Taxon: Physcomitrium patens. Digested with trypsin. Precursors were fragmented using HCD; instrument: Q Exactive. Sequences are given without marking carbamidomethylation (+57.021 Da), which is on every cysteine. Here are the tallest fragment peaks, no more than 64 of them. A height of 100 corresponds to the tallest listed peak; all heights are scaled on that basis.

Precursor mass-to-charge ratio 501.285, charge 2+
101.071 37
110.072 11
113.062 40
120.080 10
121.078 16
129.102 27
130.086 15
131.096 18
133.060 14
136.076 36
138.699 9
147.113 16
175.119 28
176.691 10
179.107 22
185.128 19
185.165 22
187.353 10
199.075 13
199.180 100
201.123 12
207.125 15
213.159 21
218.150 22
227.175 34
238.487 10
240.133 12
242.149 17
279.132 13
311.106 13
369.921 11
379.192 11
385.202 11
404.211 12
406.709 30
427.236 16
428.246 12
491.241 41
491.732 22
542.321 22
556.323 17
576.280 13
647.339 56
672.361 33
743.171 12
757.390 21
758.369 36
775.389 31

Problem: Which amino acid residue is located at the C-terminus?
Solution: It is lysine (K).

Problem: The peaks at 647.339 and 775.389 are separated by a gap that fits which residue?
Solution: The step is 128.050; glutamine (Q) has residue mass 128.059 and matches it.

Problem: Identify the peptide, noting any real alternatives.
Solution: LLQGVSGEAK 99%

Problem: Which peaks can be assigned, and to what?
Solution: 101.071 = imm Q; 129.102 = y1-18; 130.086 = y1-17; 147.113 = y1; 199.180 = a2; 201.123 = y2-17; 218.150 = y2; 227.175 = b2; 379.192 = y8-18^2; 404.211 = y4; 491.241 = y5; 647.339 = y7; 757.390 = y8-18; 758.369 = y8-17; 775.389 = y8

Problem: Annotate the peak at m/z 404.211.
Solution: Peak at m/z 404.211, assigned y4: the last 4 residues (GEAK), charge 1+.